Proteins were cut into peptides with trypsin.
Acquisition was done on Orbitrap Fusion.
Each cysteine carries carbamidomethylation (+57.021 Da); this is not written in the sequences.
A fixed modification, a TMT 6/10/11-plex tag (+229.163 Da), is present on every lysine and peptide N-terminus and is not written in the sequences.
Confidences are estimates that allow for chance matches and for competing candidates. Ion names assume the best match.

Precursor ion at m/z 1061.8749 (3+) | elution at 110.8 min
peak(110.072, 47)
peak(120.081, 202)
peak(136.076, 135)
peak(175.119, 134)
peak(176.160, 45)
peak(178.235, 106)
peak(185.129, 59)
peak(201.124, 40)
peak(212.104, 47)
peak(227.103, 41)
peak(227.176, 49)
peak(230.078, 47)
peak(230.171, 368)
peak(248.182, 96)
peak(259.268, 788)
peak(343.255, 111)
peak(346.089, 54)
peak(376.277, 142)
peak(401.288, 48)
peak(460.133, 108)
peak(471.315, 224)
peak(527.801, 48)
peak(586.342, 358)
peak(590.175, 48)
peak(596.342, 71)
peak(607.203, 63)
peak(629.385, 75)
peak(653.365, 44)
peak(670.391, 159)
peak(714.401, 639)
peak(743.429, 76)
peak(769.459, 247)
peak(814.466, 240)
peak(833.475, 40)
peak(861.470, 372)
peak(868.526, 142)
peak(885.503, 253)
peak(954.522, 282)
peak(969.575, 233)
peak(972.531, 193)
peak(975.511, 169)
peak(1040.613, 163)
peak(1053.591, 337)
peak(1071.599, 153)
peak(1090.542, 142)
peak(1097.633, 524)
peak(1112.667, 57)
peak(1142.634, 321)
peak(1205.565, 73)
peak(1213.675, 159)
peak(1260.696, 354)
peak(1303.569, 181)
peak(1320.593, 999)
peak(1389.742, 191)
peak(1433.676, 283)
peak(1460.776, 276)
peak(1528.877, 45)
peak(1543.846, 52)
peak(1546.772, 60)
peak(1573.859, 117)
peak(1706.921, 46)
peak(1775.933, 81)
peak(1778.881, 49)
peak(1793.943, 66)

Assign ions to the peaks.
175.119 = y1 +R, 401.288 = y3 +IL, 343.255 = b1 +L, 471.315 = b2 +Q, 586.342 = b3 +D, 714.401 = b4 +Q, 861.470 = b5 +F, 975.511 = b6 +N, 1090.542 = b7 +D, 1205.565 = b8 +D, 1320.593 = b9 +D, 1433.676 = b10 +L, 1546.772 = b11 +I, 670.391 = y6-CH4SO, 769.459 = y7-CH4SO, 868.526 = y8-CH4SO, 969.575 = y9-CH4SO, 1040.613 = y10-CH4SO, 1097.633 = y11-CH4SO, 1260.696 = y12-CH4SO, 1389.742 = y13-CH4SO, 1460.776 = y14-CH4SO, 1573.859 = y15-CH4SO, 1303.569 = b9-NH3, 833.475 = a5, 346.089 = internal DDD, 460.133 = internal NDDD, 120.081 = imm. F, 136.076 = imm. Y, 230.171 = intact tag

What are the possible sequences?
LQDQFNDDDLILAEYGATVVGM[+15.9949]EILR (confidence 99%)

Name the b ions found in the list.
b1, b2, b3, b4, b5, b6, b7, b8, b9, b10 and b11.

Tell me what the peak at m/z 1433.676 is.
Ion b10 is the peak at m/z 1433.676: the first 10 residues (LQDQFNDDDL), charge 1+.

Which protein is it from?
Global transcriptional regulator CodY (codY, P39779), residues 131 to 156.